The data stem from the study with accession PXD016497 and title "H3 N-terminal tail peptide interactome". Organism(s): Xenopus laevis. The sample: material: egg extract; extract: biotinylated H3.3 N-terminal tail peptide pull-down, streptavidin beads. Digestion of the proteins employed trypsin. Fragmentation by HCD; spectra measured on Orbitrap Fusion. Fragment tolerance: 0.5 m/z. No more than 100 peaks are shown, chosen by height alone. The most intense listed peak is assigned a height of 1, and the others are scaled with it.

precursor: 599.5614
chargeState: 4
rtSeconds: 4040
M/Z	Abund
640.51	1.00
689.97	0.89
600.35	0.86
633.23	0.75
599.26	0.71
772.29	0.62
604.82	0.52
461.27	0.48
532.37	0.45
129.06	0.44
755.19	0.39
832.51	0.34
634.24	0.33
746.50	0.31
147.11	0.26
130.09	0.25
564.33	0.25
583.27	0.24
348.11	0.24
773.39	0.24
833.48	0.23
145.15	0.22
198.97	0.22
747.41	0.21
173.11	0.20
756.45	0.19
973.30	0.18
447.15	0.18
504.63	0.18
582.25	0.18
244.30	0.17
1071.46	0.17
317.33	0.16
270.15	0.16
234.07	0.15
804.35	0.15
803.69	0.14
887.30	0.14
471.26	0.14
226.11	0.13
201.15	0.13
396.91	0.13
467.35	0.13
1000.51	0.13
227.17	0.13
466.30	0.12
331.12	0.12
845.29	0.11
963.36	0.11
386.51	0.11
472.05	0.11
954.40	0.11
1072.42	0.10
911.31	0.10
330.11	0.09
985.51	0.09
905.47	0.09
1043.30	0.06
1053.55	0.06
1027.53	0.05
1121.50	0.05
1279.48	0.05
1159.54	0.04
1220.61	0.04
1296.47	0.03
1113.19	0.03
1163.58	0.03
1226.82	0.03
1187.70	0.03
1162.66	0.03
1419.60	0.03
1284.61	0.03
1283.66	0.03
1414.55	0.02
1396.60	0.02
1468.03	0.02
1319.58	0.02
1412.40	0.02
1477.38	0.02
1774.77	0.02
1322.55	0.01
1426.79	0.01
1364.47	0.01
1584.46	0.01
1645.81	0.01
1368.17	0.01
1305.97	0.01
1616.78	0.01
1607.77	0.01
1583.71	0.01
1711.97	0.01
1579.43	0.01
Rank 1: DTRPSSENLAHAVIDGVTALNSK (99%)
Mods: none; Monoisotopic mass: 2394.2139 Da; Mass error: +1.1 ppm; Matched intensity: 53%; Backbone bonds with an ion: 16 of 22; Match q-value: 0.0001; Residues whose order the peaks leave open: D1-P4, S5-N8
Annotated peaks: 129.06 -> y1-H2O, 147.11 -> y1, 198.97 -> b2-H2O, 234.07 -> y2, 317.33 -> y6 2+, 330.11 -> y3-H2O, 331.12 -> y3-NH3, 348.11 -> y3, 461.27 -> y4, 466.30 -> y14 3+, 532.37 -> y5, 604.82 -> b11 2+, 633.23 -> y6, 634.24 -> y6 iso1, 640.51 -> b12 2+, 689.97 -> b13 2+, 746.50 -> b14 2+, 755.19 -> y15 2+, 756.45 -> b7-NH3, 804.35 -> b15 2+, 832.51 -> b16 2+, 887.30 -> b8, 963.36 -> y19 2+, 1000.51 -> b9, 1053.55 -> b10-H2O, 1071.46 -> b10, 1072.42 -> b10 iso1, 1187.70 -> y12, 1279.48 -> b12